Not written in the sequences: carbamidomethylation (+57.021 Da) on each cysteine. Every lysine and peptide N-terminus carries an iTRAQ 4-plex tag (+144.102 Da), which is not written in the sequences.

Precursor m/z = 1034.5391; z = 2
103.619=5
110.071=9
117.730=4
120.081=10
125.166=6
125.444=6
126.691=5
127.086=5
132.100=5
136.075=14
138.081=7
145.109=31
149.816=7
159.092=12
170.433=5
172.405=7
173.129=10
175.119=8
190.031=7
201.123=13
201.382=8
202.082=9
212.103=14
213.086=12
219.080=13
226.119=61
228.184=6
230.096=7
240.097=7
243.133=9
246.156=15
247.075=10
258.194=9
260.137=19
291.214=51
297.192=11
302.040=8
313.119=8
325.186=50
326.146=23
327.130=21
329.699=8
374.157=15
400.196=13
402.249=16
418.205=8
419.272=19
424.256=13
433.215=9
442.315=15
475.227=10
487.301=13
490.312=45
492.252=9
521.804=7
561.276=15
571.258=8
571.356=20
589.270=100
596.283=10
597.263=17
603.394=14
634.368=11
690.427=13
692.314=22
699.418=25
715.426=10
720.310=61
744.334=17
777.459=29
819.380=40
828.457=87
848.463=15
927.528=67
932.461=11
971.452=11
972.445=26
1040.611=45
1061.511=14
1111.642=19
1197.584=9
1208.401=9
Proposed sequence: DGTGNMVIEMVSSLAQK, probability 99%
Modifications: only the fixed ones
Formula: C81[13C]6H150N22[15N]2O29S2
Calculated monoisotopic mass: 2067.0584 Da
Bond coverage: 14 of 16
From protein: Fibrous sheath-interacting protein 2 (Fsip2, A2ARZ3)
Species: Mus musculus
Residues the ladder does not order: G2-T3, M10-V11
What each peak is:
291.214  y1
419.272  y2
490.312  y3
603.394  y4
690.427  y5
777.459  y6
260.137  b1
418.205  b3
475.227  b4
589.270  b5
720.310  b6
819.380  b7
932.461  b8
1061.511  b9
402.249  y2-NH3
400.196  b3-H2O
571.258  b5-H2O
561.276  a5
692.314  a6
145.109  cleaved tag

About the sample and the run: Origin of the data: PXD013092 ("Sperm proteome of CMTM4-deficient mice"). In terms of species, the sample is from Mus musculus. Sample conditions: material: sperm; itraq mix: Cmtm4 knockout and wild type. Digestion enzyme: trypsin. The mass spectrometer used for acquisition was Q Exactive.